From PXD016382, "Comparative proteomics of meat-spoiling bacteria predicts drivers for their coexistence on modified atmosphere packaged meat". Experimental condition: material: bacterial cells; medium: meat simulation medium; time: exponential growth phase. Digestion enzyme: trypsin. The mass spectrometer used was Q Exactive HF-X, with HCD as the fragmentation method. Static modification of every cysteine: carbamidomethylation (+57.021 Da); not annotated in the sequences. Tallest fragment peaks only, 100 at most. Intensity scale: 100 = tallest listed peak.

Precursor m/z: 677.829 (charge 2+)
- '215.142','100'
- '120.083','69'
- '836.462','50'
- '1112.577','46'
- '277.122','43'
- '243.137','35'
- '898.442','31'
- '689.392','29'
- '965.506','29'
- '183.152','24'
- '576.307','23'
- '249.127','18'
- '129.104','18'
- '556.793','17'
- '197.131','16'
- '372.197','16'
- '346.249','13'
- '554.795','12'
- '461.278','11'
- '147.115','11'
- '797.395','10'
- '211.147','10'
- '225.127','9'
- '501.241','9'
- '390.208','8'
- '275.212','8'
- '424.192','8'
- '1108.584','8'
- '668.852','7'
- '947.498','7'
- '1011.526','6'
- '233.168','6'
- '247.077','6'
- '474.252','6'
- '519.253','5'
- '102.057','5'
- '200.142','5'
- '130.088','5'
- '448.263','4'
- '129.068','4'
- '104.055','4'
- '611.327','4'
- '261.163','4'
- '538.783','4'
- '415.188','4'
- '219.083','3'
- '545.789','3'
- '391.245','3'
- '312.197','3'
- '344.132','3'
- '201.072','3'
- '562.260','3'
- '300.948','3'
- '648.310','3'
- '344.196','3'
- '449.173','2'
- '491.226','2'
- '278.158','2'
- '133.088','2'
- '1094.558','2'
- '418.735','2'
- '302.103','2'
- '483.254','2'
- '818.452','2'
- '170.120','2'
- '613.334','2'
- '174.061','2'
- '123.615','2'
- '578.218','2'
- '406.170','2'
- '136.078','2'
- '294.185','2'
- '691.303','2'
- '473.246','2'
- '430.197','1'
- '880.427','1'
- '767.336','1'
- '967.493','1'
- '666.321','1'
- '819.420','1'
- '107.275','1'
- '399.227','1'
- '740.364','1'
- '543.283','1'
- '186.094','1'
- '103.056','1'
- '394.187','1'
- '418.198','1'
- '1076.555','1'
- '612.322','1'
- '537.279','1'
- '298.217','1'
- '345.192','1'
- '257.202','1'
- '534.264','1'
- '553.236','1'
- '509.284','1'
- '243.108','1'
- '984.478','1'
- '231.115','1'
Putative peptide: MDPITGEYGPFK [very strong]
PTMs: none; Molecular formula: C62H91N13O19S; Calculated monoisotopic mass: 1353.6275 Da; Matched intensity: 24%; Neutral mass: 1353.643 Da
Peak annotations: y1 at 147.115 | y2 at 294.185 | y4 at 448.263 | y5 at 611.327 | y6 at 740.364 | y7 at 797.395 | y8 at 898.442 | y9 at 1011.526 | y10 at 1108.584 | y10++ at 554.795 | b2 at 247.077 | b3 at 344.132 | y1-H2O at 129.104 | y1-NH3 at 130.088 | y8-H2O at 880.427 | y10-H2O++ at 545.789 | a2 at 219.083 | internal-PIT at 312.197 | imm E at 102.057 | imm M at 104.055 | imm F at 120.083 | imm Y at 136.078
Another precursor seems to contribute: EIFEFIDDAKK, charge 2, m/z 677.86; its peaks: b2 at 243.137 | y2 at 275.212 | y3 at 346.249 | b3 at 390.208 | y4 at 461.278 | b4 at 519.253 | y5 at 576.307 | b5 at 666.321 | y6 at 689.392 | y7 at 836.462 | y8 at 965.506 | y9 at 1112.577